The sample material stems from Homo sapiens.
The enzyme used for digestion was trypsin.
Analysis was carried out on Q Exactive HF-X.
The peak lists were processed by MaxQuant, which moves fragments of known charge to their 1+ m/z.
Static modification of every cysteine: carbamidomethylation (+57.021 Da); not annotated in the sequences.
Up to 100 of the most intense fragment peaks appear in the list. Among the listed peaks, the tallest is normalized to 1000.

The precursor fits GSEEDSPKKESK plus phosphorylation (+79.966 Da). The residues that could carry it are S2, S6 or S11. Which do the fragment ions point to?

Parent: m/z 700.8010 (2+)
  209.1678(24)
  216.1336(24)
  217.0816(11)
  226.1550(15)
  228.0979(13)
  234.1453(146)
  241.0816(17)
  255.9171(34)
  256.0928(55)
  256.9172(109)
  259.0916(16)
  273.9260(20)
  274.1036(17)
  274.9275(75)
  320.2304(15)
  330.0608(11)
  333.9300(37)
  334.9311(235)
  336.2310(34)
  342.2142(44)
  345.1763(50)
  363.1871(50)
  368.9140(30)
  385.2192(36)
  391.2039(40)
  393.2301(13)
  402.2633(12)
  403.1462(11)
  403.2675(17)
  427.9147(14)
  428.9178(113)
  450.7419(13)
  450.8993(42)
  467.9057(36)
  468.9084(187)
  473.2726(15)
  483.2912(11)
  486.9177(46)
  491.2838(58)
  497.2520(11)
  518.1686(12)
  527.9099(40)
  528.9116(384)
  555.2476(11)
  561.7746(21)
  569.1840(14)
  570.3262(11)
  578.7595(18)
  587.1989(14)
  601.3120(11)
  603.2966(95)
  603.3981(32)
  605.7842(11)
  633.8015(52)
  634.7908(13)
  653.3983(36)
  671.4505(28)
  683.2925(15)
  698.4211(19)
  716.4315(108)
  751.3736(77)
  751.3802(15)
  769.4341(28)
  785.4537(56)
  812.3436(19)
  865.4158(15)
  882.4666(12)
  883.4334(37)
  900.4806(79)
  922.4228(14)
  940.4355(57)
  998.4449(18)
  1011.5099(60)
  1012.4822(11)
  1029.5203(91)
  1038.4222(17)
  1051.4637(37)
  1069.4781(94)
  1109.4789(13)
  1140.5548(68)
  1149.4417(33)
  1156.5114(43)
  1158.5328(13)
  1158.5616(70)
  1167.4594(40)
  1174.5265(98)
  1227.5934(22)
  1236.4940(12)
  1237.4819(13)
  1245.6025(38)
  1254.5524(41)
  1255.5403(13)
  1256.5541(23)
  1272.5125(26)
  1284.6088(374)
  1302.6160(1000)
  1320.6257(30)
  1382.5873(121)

Localized to S6: GSEEDS[Phospho]PKKESK. Checked against y7 at 883.4334, y8 at 998.4449 and y10 at 1256.5541: S6 fits, no fit for S2. Ion(s) y2 at 234.1453, y4 at 491.2838 and y6 at 716.4315: match for S6, no match for S11.

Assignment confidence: secure
Peak labels:
- y2-H2O, 216.1336
- y2, 234.1453
- b3-H2O, 256.0928
- b3, 274.1036
- y3-H2O, 345.1763
- y3, 363.1871
- y7-H3PO4²⁺, 393.2301
- b4, 403.1462
- y8-H3PO4²⁺, 450.7419
- y4-H2O, 473.2726
- int(PKKE), 483.2912
- y4, 491.2838
- b5, 518.1686
- y9-H2O²⁺, 555.2476
- int(PKKES), 570.3262
- b11-H3PO4²⁺, 578.7595
- b6-H3PO4, 587.1989
- y6-H2O, 698.4211
- y6, 716.4315
- y7-H3PO4, 785.4537
- b8-H3PO4, 812.3436
- y7-H2O, 865.4158
- y7, 883.4334
- y8-H3PO4, 900.4806
- b9-H3PO4, 940.4355
- y8, 998.4449
- y9-H3PO4, 1029.5203
- b9, 1038.4222
- b10-H3PO4, 1069.4781
- y9-H2O, 1109.4789
- b10-H2O, 1149.4417
- b11-H3PO4, 1156.5114
- y10-H3PO4, 1158.5616
- b10, 1167.4594
- b11-H2O, 1236.4940
- y11-H3PO4, 1245.6025
- y10, 1256.5541